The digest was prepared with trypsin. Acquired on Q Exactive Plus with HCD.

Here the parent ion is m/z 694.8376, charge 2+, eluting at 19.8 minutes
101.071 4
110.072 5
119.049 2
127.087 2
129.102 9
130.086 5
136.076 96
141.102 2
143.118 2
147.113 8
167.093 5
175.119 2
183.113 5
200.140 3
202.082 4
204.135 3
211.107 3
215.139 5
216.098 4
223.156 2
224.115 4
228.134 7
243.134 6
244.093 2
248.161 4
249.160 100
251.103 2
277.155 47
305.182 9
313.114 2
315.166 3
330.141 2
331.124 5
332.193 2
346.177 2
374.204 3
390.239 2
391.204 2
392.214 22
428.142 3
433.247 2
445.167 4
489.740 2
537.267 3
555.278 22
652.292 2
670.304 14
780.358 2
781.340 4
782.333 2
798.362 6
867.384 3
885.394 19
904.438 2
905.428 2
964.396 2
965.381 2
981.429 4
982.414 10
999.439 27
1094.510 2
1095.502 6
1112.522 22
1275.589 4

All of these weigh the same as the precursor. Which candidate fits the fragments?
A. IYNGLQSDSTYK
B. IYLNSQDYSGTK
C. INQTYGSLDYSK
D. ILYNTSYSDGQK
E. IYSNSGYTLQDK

(B)
Counting the matched b and y ions gives 5 for A, 13 for B, 3 for C, 6 for D and 4 for E.

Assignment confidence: confident, 99%
Identified fragments: {"249.160": "a2", "136.076": "imm Y", "277.155": "b2", "999.439": "y9", "1112.522": "y10", "392.214": "y4", "555.278": "y5", "885.394": "y8", "670.304": "y6", "982.414": "y9-NH3", "305.182": "y3", "129.102": "y1-H2O", "147.113": "y1", "228.134": "int LN", "798.362": "y7", "1095.502": "y10-NH3", "130.086": "y1-NH3", "331.124": "int SQD", "101.071": "imm Q", "445.167": "int NSQD", "1275.589": "y11", "781.340": "y7-NH3", "981.429": "y9-H2O", "216.098": "int SQ", "248.161": "y2", "202.082": "int NS", "867.384": "y8-H2O", "315.166": "int LNS", "374.204": "y4-H2O", "537.267": "y5-H2O", "200.140": "int LN-CO", "1094.510": "y10-H2O", "244.093": "int QD", "390.239": "b3", "652.292": "y6-H2O", "251.103": "int YS", "313.114": "int SQD-H2O", "330.141": "int NSQ", "780.358": "y7-H2O"}